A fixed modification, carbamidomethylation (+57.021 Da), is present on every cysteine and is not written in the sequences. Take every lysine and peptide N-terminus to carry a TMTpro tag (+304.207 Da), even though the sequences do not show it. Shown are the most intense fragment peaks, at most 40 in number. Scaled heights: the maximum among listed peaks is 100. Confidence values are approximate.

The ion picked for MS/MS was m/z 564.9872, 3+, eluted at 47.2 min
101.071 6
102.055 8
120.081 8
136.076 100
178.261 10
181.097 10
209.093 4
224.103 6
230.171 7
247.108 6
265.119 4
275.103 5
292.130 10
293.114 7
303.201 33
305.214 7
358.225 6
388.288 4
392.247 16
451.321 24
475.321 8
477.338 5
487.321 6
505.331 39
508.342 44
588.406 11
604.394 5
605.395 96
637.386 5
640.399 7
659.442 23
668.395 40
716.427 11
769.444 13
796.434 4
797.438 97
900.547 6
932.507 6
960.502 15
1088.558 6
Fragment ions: 451.321 -> y1 +K | 508.342 -> y2 +G | 605.395 -> y3 +P | 303.201 -> y3(2+) | 392.247 -> b1 +S | 505.331 -> b2 +I | 668.395 -> b3 +Y | 797.438 -> b4 +E | 960.502 -> b5 +Y | 1088.558 -> b6 +Q | 716.427 -> y4-17 | 487.321 -> b2-18 | 477.338 -> a2 | 640.399 -> a3 | 769.444 -> a4 | 932.507 -> a5 | 265.119 -> internal YE-28 | 275.103 -> internal YE-18 | 292.130 -> internal YQ | 293.114 -> internal YE | 101.071 -> imm(Q) | 102.055 -> imm(E) | 136.076 -> imm(Y) | 305.214 -> whole tag
Putative peptide: SIYEYQPGK - firm, 99%
Chemical formula: C66[13C]14H123N13[15N]4O22 | Calculated mass: 1691.9380 Da | Precursor error: +1.1 ppm | Bond coverage: 8 of 8 | Precursor neutral mass: 1691.940 Da | Residues whose order the peaks leave open: none

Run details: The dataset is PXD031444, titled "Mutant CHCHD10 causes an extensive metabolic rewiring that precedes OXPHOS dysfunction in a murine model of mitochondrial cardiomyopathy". Organism: Mus musculus. Sample details: material: heart. Proteins were digested with trypsin. Data were collected with HCD fragmentation on Orbitrap Fusion Lumos.